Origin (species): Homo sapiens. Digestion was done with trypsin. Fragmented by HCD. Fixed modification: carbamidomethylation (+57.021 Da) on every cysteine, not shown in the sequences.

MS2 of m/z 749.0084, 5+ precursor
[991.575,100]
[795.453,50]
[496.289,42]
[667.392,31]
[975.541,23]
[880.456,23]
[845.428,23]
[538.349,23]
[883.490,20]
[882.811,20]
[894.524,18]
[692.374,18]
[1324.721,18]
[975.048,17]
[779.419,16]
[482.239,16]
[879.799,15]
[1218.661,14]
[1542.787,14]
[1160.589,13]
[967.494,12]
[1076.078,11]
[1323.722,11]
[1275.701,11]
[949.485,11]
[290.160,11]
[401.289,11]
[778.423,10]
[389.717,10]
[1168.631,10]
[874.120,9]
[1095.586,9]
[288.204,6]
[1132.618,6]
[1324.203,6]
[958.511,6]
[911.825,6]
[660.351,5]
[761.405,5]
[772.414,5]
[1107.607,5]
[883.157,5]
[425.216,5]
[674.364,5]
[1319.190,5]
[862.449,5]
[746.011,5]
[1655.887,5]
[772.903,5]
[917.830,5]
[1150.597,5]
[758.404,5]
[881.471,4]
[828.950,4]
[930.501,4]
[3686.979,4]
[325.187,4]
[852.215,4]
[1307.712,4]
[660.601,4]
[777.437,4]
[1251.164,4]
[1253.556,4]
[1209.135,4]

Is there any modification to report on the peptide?
No, none to report.

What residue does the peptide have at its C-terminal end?
Residue: arginine (R).

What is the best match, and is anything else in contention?
* HSISGPISTSKPLTALSDKRPNYGEIPVQEHLLR - confident, 99%

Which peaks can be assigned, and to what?
288.20 -> y2+, 325.19 -> internal-PVQ, 389.72 -> y6-NH3++, 401.29 -> y3+, 425.22 -> b4+, 482.24 -> b5+, 496.29 -> y8++, 538.35 -> y4+, 667.39 -> y5+, 674.36 -> b7-H2O+, 692.37 -> b7+, 761.41 -> b8-H2O+, 777.44 -> y6-H2O+, 778.42 -> y6-NH3+, 795.45 -> y6+, 862.45 -> b9-H2O+, 879.80 -> b25+++, 880.46 -> b9+, 894.52 -> y7+, 949.49 -> b10-H2O+, 967.49 -> b10+, 975.05 -> y16++, 991.58 -> y8+, 1076.08 -> y18++, 1095.59 -> b11+, 1132.62 -> y19++, 1218.66 -> y21++, 1319.19 -> b25++, 1323.72 -> y23++